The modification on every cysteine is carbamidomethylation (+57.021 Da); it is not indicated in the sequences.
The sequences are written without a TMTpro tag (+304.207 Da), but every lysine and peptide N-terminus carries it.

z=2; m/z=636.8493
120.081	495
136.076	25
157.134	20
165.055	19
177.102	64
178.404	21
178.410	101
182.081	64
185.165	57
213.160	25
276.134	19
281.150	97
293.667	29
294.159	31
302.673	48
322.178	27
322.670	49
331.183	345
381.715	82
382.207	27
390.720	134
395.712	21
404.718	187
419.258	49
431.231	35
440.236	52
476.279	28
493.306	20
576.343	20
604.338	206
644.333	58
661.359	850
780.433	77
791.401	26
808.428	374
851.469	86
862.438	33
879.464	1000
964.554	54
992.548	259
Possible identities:
#1 NGQGFALVY	0.99
Molecular formula: C53[13C]7H90N12[15N]2O16; Monoisotopic mass: 1271.6835 Da; Precursor error: +0.4 ppm; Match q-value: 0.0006; Precursor neutral mass: 1271.684 Da; Cleavage: one end was not made by the enzyme
Fragment assignments:
182.081,y1
281.150,y2
419.258,b1
476.279,b2
604.338,b3
661.359,b4
808.428,b5
879.464,b6
992.548,b7
644.333,b4-NH3
791.401,b5-NH3
862.438,b6-NH3
576.343,a3
780.433,a5
851.469,a6
964.554,a7
185.165,int. LV-CO
213.160,int. LV
276.134,int. GFA
120.081,immonium F
136.076,immonium Y

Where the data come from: The sample derives from Homo sapiens. Digest: trypsin. The instrument in this experiment was Orbitrap Fusion Lumos; ions were fragmented by HCD.